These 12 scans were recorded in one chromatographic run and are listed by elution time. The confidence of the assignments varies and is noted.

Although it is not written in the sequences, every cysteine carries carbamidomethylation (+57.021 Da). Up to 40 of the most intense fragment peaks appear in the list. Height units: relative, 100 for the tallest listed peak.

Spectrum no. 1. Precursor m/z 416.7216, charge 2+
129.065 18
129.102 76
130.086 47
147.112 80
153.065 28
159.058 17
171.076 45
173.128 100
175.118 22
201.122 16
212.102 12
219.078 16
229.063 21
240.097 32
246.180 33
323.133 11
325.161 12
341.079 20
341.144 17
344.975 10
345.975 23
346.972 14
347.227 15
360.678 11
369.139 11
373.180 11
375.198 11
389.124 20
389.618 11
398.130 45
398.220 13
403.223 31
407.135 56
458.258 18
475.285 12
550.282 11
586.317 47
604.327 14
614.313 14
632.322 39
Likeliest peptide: TVEQEVK (confidence 35%); else anything else (confidence 65%)
Annotated peaks:
129.065 18 ?
129.102 76 y1-H2O
130.086 47 y1-NH3
147.112 80 y1
153.065 28 ?
159.058 17 ?
171.076 45 ?
173.128 100 a2
175.118 22 ?
201.122 16 b2
212.102 12 ?
219.078 16 ?
229.063 21 ?
240.097 32 ?
246.180 33 y2
323.133 11 ?
325.161 12 ?
341.079 20 ?
341.144 17 ?
344.975 10 ?
345.975 23 ?
346.972 14 ?
347.227 15 ?
360.678 11 ?
369.139 11 ?
373.180 11 ?
375.198 11 ?
389.124 20 ?
389.618 11 ?
398.130 45 ?
398.220 13 ?
403.223 31 ?
407.135 56 ?
458.258 18 ?
475.285 12 ?
550.282 11 ?
586.317 47 ?
604.327 14 ?
614.313 14 y5-H2O
632.322 39 y5

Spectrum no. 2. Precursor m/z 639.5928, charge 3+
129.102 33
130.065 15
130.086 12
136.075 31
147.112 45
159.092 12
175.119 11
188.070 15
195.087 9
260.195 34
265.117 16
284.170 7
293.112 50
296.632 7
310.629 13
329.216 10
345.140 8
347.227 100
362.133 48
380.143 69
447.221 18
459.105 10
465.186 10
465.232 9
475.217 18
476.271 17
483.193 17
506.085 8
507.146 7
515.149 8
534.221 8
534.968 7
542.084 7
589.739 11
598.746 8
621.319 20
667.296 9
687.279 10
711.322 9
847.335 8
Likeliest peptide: unassigned

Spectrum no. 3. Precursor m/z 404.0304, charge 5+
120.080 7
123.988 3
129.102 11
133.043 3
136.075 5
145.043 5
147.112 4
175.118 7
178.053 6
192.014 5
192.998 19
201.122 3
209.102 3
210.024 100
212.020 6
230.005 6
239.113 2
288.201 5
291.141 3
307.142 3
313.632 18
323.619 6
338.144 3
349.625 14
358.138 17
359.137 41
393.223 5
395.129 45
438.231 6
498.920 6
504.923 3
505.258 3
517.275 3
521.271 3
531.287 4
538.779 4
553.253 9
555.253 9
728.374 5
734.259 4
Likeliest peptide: no reliable match

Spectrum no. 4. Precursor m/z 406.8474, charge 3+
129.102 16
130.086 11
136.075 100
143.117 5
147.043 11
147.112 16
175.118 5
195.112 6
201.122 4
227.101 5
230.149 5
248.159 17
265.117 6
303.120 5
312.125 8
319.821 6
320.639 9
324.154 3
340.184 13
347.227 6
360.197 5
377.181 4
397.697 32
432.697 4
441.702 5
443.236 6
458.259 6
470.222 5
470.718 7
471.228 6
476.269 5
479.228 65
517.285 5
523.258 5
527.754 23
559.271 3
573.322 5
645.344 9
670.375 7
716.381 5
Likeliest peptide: SSSDYRMSASK (confidence 45%); else anything else (confidence 55%)
Annotated peaks:
129.102 16 y1-H2O
130.086 11 y1-NH3
136.075 100 immonium Y
143.117 5 ?
147.043 11 ?
147.112 16 y1
175.118 5 ?
195.112 6 ?
201.122 4 ?
227.101 5 ?
230.149 5 ?
248.159 17 ?
265.117 6 ?
303.120 5 ?
312.125 8 ?
319.821 6 y8^3
320.639 9 ?
324.154 3 ?
340.184 13 y6^2
347.227 6 ?
360.197 5 ?
377.181 4 ?
397.697 32 ?
432.697 4 ?
441.702 5 ?
443.236 6 ?
458.259 6 ?
470.222 5 y8-H2O^2
470.718 7 y8-NH3^2
471.228 6 ?
476.269 5 ?
479.228 65 y8^2
517.285 5 ?
523.258 5 y5
527.754 23 ?
559.271 3 ?
573.322 5 ?
645.344 9 ?
670.375 7 ?
716.381 5 ?
Likely co-fragmented peptide: YDRPGRPDPPEVTK (4+, m/z 407.46): y2 248.159, y3 347.227, y4 476.269, y5 573.322, y6 670.375

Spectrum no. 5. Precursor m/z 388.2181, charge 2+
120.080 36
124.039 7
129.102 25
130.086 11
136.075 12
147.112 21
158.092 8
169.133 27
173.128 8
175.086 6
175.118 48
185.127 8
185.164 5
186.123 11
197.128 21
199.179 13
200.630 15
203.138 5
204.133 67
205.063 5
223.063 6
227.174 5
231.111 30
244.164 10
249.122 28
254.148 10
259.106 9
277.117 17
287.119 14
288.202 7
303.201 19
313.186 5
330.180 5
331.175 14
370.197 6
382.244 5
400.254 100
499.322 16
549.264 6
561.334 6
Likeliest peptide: EFVPVGK (confidence 90%)
Taxon: Mus musculus
Annotated peaks:
120.080 36 immonium F
124.039 7 ?
129.102 25 y1-H2O
130.086 11 y1-NH3
136.075 12 ?
147.112 21 y1
158.092 8 ?
169.133 27 int(VP-CO)
173.128 8 ?
175.086 6 ?
175.118 48 ?
185.127 8 ?
185.164 5 ?
186.123 11 y2-H2O
197.128 21 int(VP)
199.179 13 ?
200.630 15 y4^2
203.138 5 ?
204.133 67 y2
205.063 5 ?
223.063 6 ?
227.174 5 ?
231.111 30 ?
244.164 10 ?
249.122 28 a2
254.148 10 int(PVG)
259.106 9 b2-H2O
277.117 17 b2
287.119 14 ?
288.202 7 ?
303.201 19 y3
313.186 5 ?
330.180 5 ?
331.175 14 ?
370.197 6 ?
382.244 5 y4-H2O
400.254 100 y4
499.322 16 y5
549.264 6 ?
561.334 6 ?

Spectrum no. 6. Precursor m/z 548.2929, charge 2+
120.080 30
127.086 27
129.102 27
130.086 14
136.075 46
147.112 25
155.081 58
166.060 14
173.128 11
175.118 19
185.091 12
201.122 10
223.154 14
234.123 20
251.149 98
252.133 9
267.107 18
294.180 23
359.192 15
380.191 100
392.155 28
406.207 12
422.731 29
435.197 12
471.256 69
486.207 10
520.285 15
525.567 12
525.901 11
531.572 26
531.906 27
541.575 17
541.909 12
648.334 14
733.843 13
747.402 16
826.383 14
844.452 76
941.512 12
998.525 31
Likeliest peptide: PGPPGGPIEFK (confidence 90%)
Annotated peaks:
120.080 30 immonium F
127.086 27 a2
129.102 27 y1-H2O
130.086 14 y1-NH3
136.075 46 ?
147.112 25 y1
155.081 58 b2
166.060 14 ?
173.128 11 ?
175.118 19 ?
185.091 12 ?
201.122 10 ?
223.154 14 ?
234.123 20 b3-H2O
251.149 98 ?
252.133 9 b3
267.107 18 ?
294.180 23 y2
359.192 15 ?
380.191 100 ?
392.155 28 ?
406.207 12 b5
422.731 29 y8^2
435.197 12 ?
471.256 69 y9^2
486.207 10 ?
520.285 15 ?
525.567 12 ?
525.901 11 ?
531.572 26 ?
531.906 27 ?
541.575 17 ?
541.909 12 ?
648.334 14 ?
733.843 13 ?
747.402 16 y7
826.383 14 ?
844.452 76 y8
941.512 12 y9
998.525 31 y10

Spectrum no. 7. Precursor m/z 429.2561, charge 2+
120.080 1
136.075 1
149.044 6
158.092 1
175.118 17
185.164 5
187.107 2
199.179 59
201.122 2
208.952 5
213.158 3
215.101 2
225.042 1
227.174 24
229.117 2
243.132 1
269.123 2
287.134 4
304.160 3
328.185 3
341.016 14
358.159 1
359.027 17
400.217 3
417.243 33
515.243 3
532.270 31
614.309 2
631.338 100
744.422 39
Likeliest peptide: ILVDLER (confidence 98%)
Taxon: Mus musculus
Annotated peaks:
120.080 1 ?
136.075 1 ?
149.044 6 ?
158.092 1 y1-NH3
175.118 17 y1
185.164 5 int(LV-CO)
187.107 2 int(VD-CO)
199.179 59 a2
201.122 2 int(DL-CO)
208.952 5 ?
213.158 3 int(LV)
215.101 2 int(VD)
225.042 1 ?
227.174 24 b2
229.117 2 int(DL)
243.132 1 int(LE)
269.123 2 ?
287.134 4 y2-NH3
304.160 3 y2
328.185 3 int(LVD)
341.016 14 ?
358.159 1 int(DLE)
359.027 17 ?
400.217 3 y3-NH3
417.243 33 y3
515.243 3 y4-NH3
532.270 31 y4
614.309 2 y5-NH3
631.338 100 y5
744.422 39 y6

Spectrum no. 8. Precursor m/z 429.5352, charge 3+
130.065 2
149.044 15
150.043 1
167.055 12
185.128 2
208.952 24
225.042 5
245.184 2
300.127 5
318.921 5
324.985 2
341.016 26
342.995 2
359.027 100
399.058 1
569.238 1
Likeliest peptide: not identified

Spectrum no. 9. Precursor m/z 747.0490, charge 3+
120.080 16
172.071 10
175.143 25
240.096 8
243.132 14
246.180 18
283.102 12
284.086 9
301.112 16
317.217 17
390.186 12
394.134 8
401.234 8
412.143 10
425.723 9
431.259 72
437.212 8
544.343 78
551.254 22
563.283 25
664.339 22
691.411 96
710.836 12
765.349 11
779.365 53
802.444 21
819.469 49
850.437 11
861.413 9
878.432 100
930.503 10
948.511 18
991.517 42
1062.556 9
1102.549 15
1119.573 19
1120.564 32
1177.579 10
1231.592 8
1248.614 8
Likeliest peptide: NKDGHINVQELGDVM[Oxidation]KQLGK (confidence 65%); else anything else (confidence 35%)
Annotated peaks:
120.080 16 ?
172.071 10 ?
175.143 25 ?
240.096 8 ?
243.132 14 ?
246.180 18 ?
283.102 12 ?
284.086 9 ?
301.112 16 ?
317.217 17 y3
390.186 12 b7^2
394.134 8 ?
401.234 8 ?
412.143 10 ?
425.723 9 ?
431.259 72 ?
437.212 8 ?
544.343 78 ?
551.254 22 ?
563.283 25 ?
664.339 22 ?
691.411 96 ?
710.836 12 b13^2
765.349 11 ?
779.365 53 b7
802.444 21 y7-NH3
819.469 49 y7
850.437 11 a8
861.413 9 b8-NH3
878.432 100 b8
930.503 10 ?
948.511 18 ?
991.517 42 y9
1062.556 9 ?
1102.549 15 ?
1119.573 19 ?
1120.564 32 ?
1177.579 10 ?
1231.592 8 b11-NH3
1248.614 8 b11

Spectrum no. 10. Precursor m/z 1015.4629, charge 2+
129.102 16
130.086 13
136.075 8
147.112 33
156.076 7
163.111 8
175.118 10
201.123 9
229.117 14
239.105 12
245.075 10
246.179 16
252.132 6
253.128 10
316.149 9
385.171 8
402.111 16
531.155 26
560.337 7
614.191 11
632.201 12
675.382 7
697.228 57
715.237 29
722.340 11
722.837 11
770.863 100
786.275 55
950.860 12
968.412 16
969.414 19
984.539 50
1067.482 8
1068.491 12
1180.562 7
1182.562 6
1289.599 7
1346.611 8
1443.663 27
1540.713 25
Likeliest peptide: DLSSSPPGPYGQEMYVFR (confidence 90%)
Taxon: Mus musculus
Annotated peaks:
129.102 16 ?
130.086 13 ?
136.075 8 immonium Y
147.112 33 ?
156.076 7 ?
163.111 8 ?
175.118 10 y1
201.123 9 a2
229.117 14 b2
239.105 12 ?
245.075 10 ?
246.179 16 ?
252.132 6 int(PPG)
253.128 10 ?
316.149 9 b3
385.171 8 b4-H2O
402.111 16 ?
531.155 26 ?
560.337 7 ?
614.191 11 ?
632.201 12 ?
675.382 7 ?
697.228 57 ?
715.237 29 ?
722.340 11 y12^2
722.837 11 y12^2 iso1
770.863 100 y13^2
786.275 55 ?
950.860 12 ?
968.412 16 ?
969.414 19 ?
984.539 50 ?
1067.482 8 ?
1068.491 12 ?
1180.562 7 ?
1182.562 6 ?
1289.599 7 y10
1346.611 8 y11
1443.663 27 y12
1540.713 25 y13

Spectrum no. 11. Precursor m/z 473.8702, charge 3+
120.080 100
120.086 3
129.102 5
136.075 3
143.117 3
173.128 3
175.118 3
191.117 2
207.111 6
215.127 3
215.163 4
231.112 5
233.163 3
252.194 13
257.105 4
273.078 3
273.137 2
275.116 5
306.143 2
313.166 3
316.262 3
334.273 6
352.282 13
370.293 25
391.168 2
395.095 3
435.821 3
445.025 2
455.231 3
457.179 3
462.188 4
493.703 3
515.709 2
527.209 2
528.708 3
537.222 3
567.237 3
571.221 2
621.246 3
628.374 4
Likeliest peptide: no peptide assigned

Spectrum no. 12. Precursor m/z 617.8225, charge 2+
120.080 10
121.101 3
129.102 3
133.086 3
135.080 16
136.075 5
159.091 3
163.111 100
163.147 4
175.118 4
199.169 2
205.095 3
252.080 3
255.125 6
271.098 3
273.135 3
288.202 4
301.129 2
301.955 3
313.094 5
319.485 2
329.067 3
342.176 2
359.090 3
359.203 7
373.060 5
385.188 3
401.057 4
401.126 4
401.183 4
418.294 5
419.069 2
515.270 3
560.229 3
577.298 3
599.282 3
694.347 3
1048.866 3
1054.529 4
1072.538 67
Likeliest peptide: no confident match

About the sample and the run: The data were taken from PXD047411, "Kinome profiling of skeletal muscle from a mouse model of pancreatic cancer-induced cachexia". The biological material was derived from Mus musculus. The study examines how pancreatic cancer-induced cachexia changes the active kinome of skeletal muscle. Mice received orthotopic pancreatic cancer cells or a sham surgery. Quadriceps muscle was collected when tumour-bearing mice showed cachexia and was profiled by kinase inhibitor bead enrichment and LC-MS/MS. Recorded for this sample: strain: C57BL/6J; material: quadriceps muscle; extract: multiplexed kinase inhibitor bead enrichment. The proteins had been digested by trypsin. Fragment spectra were generated by HCD and measured on Q Exactive HF.